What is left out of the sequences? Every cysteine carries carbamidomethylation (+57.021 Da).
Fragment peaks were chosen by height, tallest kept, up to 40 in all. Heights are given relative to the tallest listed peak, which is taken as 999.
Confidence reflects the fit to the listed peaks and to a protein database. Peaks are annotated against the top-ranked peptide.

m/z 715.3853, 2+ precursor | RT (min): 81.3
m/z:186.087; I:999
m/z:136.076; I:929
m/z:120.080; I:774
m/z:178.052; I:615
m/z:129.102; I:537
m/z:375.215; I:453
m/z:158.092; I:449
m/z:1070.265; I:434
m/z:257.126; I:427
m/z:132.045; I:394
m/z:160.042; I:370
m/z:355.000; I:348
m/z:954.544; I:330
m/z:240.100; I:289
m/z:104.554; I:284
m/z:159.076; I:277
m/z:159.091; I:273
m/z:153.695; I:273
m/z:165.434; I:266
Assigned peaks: none made
Possible sequences: unidentified
Observed mass: 1428.756 Da

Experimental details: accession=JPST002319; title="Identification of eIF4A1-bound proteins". The sample material stems from Homo sapiens. The sample: strain: HEK293; material: cells; extract: streptavidin pulldown; silac mix: light naive cells vs heavy SBP-tagged eIF4A1-expressing cells. The digestion used trypsin. Run on Q Exactive.